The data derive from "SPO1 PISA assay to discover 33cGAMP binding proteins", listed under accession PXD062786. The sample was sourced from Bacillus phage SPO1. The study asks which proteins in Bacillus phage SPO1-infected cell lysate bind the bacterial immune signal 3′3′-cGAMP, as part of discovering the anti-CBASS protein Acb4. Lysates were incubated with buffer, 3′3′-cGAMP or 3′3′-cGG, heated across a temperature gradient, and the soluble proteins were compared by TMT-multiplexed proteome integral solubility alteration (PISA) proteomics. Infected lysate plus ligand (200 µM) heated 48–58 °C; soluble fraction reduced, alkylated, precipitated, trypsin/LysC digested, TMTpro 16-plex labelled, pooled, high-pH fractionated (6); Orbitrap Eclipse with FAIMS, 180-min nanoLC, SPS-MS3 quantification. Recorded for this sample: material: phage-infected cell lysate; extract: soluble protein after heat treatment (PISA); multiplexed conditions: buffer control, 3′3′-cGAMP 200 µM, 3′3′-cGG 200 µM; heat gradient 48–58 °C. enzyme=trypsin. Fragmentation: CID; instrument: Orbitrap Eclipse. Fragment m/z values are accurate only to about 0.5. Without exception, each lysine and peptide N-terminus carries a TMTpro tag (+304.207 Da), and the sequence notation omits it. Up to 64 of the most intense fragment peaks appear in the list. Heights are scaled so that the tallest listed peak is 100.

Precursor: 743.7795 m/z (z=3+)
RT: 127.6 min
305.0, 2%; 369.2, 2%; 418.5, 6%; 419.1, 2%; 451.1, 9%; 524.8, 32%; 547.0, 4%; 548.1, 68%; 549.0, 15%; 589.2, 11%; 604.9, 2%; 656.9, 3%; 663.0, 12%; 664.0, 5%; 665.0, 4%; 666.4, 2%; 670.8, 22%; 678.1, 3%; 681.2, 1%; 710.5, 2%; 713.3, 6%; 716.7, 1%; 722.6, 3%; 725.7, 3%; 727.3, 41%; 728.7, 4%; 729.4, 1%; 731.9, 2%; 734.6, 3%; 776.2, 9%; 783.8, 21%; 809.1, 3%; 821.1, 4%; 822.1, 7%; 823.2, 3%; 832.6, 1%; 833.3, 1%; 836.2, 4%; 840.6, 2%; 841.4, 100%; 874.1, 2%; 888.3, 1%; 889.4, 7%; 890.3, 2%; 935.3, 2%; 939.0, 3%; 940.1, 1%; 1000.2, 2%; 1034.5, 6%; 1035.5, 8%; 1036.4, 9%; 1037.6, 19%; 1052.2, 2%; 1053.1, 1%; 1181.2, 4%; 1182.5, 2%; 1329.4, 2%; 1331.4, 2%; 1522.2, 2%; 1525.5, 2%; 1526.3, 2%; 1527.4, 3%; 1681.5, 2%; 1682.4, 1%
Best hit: KVPDEYIIDPK
How sure: 99%
Close rivals: none close
Modified residues: only the fixed ones
Calculated mass: 2228.3238 Da
Error: -3.2 ppm
Explained intensity: 74%
Backbone bonds with an ion: 9 of 10
Source protein: DNA ligase (32.95, B6V2K8)
Residues: 153-163
Organism: Bacillus phage
Observed mass: 2228.317 Da
Residues the ladder does not order: P3-D4
Interpreted peaks:
mz,ion
451.1,y1
548.1,y2
663.0,y3
776.2,y4
889.4,y5
1181.2,y7
369.2,b1++
836.2,b2
418.5,b2++
524.8,b4++
589.2,b5++
670.8,b6++
727.3,b7++
783.8,b8++
1681.5,b9
841.4,b9++
1035.5,y6-NH3
549.0,y2 M+1
664.0,y3 M+1
890.3,y5 M+1
1682.4,b9 M+1